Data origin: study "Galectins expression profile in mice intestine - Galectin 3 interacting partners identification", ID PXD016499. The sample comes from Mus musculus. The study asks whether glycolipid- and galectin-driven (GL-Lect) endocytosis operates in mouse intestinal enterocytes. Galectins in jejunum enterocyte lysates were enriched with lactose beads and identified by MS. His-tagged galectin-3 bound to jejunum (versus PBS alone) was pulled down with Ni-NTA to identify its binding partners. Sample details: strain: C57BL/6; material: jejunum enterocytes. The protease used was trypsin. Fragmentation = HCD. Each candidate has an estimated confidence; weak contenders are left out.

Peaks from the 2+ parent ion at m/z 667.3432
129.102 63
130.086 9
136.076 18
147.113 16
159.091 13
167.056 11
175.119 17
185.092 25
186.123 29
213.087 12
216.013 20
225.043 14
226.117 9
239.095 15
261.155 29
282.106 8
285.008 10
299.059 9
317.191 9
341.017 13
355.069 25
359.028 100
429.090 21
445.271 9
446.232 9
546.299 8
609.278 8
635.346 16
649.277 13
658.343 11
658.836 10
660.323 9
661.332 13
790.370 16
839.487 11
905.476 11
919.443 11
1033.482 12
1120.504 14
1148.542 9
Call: GKNEAEM[+15.9949]LAINK
Reliability: very likely
Mods: oxidation on M7 | Elemental formula: C55H96N16O20S | Precursor mass error: +0.8 ppm | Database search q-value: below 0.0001 | Species: Mus musculus | Neutral mass: 1332.672 Da | Order not fixed by the main ion series: G1-K2, N3-E4, A5-L8, A9-I10
Peaks accounted for:
y1 147.113
y2 261.155
y4 445.271
y8 905.476
b2 186.123
y1-H2O 129.102
y1-NH3 130.086
parent-CH4SO++ 635.346